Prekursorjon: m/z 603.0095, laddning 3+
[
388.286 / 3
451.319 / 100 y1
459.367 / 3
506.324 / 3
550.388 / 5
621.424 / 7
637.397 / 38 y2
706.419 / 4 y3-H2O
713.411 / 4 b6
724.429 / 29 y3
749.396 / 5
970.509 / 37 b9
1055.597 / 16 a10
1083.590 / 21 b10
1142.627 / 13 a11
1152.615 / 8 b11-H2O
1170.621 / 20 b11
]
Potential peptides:
1) VGTLWREAGLSWK[TMTpro] (confidence 0.85)
Modifications: a TMTpro tag on K13; Formula: C78[13C]7H132N20[15N]2O21; Monoisotopic mass: 1806.0113 Da; Mass error: -2.6 ppm; Share of listed intensity explained: 92%; Backbone bonds with an ion: 5 of 12; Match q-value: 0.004; Protein: Eukaryotic translation initiation factor 4 gamma 1 (EIF4G1, Q04637); Position in protein: 1392-1404; Protein's organism: Homo sapiens; Neutral mass: 1806.007 Da; Residues whose order the peaks leave open: V1-R6, E7-G9

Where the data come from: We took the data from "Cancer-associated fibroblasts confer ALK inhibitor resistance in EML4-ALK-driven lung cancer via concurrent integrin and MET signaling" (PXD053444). Biological source: Homo sapiens. Urea lysis, reduction/alkylation, Lys-C digestion, TMTpro 16-plex labelling, pooling, high-pH reversed-phase fractionation into 24 concatenated fractions; nanoLC C18 120-min gradient, Q Exactive HF-X, top-20 DDA. Sample details: run type: fraction series; extract: whole proteome (no phospho-enrichment); tmt channels: vehicle (DMSO) or ALK inhibitor (AL1), monoculture or coculture with fibroblasts, 4 replicates each; fraction: 22.